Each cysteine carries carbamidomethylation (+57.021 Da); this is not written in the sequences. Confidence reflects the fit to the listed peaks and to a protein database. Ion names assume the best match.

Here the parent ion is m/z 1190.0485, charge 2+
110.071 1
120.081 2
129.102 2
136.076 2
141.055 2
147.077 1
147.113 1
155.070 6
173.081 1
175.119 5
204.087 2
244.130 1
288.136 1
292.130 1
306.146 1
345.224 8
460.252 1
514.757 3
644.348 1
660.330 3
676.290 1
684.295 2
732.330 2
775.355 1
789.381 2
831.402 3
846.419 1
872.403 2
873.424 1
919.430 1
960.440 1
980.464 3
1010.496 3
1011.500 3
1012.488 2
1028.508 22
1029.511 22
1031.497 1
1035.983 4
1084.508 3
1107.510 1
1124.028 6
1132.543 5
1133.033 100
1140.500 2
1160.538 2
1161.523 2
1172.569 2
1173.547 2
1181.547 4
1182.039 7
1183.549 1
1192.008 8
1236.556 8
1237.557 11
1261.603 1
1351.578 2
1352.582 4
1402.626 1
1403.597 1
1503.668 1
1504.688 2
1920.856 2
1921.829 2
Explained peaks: y_1 at 175.12 | y_3 at 345.22 | y_4 at 460.25 | y_6 at 660.33 | y_7 at 775.36 | y_9 at 1028.51 | y_20^2 at 1132.54 | b_7 at 732.33 | b_8 at 831.40 | b_9 at 960.44 | b_10 at 1107.51 | b_11 at 1236.56 | b_12 at 1351.58 | y_9-18 at 1010.50 | y_12-17 at 1402.63 | y_20-17^2 at 1124.03 | b_3-18 at 292.13 | internal-PRDAED at 684.30 | imm F at 120.08 | y_9-18 M+1 at 1011.50 | y_9 M+1 at 1029.51 | b_11 M+1 at 1237.56
Proposed sequence: N[Deamidated]PPGFAFVEFEDPRDAEDAVR (0.65) or other (0.35)

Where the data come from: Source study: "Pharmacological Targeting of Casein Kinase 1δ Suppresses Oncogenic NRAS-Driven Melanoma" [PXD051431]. The specimen is from Homo sapiens. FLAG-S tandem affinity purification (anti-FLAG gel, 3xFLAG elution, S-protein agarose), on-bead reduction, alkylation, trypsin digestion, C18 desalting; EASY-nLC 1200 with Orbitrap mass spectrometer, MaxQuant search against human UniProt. The sample: material: cells; treatment: bait: FLAG-S-USP46; extract: tandem affinity purification (anti-FLAG then S-protein). Cleavage enzyme: trypsin. Instrument and fragmentation method: Q Exactive, HCD.